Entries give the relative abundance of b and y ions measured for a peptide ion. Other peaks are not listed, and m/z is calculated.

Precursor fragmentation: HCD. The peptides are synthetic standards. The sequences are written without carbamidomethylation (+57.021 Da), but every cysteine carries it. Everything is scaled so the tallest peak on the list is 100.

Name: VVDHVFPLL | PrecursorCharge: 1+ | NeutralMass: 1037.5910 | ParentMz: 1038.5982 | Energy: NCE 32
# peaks
  245.186 [1] <y2>
  314.171 [2] <b3>
  342.239 [8] <y3>
  451.230 [94] <b4>
  489.307 [14] <y4>
  550.298 [100] <b5>
  697.367 [62] <b6>
  725.434 [4] <y6>
  794.420 [3] <b7>
  840.461 [1] <y7>
  907.504 [6] <b8>

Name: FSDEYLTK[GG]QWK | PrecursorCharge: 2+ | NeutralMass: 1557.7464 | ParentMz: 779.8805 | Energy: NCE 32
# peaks
  147.113 [21] <y1>
  235.108 [22] <b2>
  333.192 [18] <y2>
  350.135 [23] <b3>
  461.251 [21] <y3>
  479.177 [16] <b4>
  703.389 [30] <y4>
  804.436 [100] <y5>
  917.520 [72] <y6>
  1080.584 [55] <y7>
  1209.626 [12] <y8>
  1324.653 [20] <y9>
  1411.685 [12] <y10>

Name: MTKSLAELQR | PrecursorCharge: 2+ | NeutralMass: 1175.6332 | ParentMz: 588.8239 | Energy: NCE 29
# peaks
  175.119 [10] <y1>
  233.095 [11] <b2>
  303.178 [4] <y2>
  361.190 [8] <b3>
  416.262 [8] <y3>
  448.222 [9] <b4>
  472.780 [60] <y8++>
  523.304 [21] <y9++>
  545.304 [14] <y4>
  561.307 [6] <b5>
  616.341 [37] <y5>
  632.344 [1] <b6>
  729.425 [30] <y6>
  761.386 [1] <b7>
  816.457 [100] <y7>
  944.552 [25] <y8>
  1002.529 [3] <b9>
  1045.600 [9] <y9>

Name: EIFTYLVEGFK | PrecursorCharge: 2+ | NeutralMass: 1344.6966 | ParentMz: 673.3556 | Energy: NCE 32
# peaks
  147.113 [33] <y1>
  243.134 [81] <b2>
  294.181 [19] <y2>
  351.203 [90] <y3>
  390.202 [10] <b3>
  428.234 [3] <y7++>
  480.245 [89] <y4>
  491.250 [5] <b4>
  552.292 [2] <y9++>
  579.314 [88] <y5>
  654.313 [5] <b5>
  692.398 [98] <y6>
  767.397 [1] <b6>
  855.461 [100] <y7>
  956.509 [78] <y8>
  1103.577 [92] <y9>

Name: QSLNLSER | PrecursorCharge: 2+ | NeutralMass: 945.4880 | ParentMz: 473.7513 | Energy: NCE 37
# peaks
  175.119 [77] <y1>
  216.098 [13] <b2>
  304.162 [22] <y2>
  329.182 [4] <b3>
  391.194 [92] <y3>
  504.278 [70] <y4>
  618.321 [100] <y5>
  731.405 [68] <y6>
  772.384 [1] <b7>
  818.437 [36] <y7>

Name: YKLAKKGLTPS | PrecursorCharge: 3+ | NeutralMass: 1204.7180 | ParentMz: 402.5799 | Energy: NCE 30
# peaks
  106.050 [14] <y1>
  203.103 [100] <y2>
  292.166 [27] <b2>
  304.150 [2] <y3>
  405.250 [13] <b3>
  451.795 [8] <b8++>
  457.787 [4] <y9++>
  476.287 [4] <b4>
  502.319 [34] <b9++>
  521.835 [3] <y10++>
  602.351 [2] <y6>

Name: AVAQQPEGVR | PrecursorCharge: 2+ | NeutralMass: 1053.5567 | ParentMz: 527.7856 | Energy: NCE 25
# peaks
  171.113 [39] <b2>
  175.119 [6] <y1>
  242.150 [14] <b3>
  274.187 [1] <y2>
  279.156 [3] <y5++>
  331.209 [6] <y3>
  343.185 [4] <y6++>
  370.208 [14] <b4>
  407.214 [17] <y7++>
  442.733 [54] <y8++>
  460.251 [2] <y4>
  492.267 [6] <y9++>
  498.267 [26] <b5>
  557.304 [100] <y5>
  685.363 [42] <y6>
  813.421 [16] <y7>
  880.452 [2] <b9>
  884.458 [40] <y8>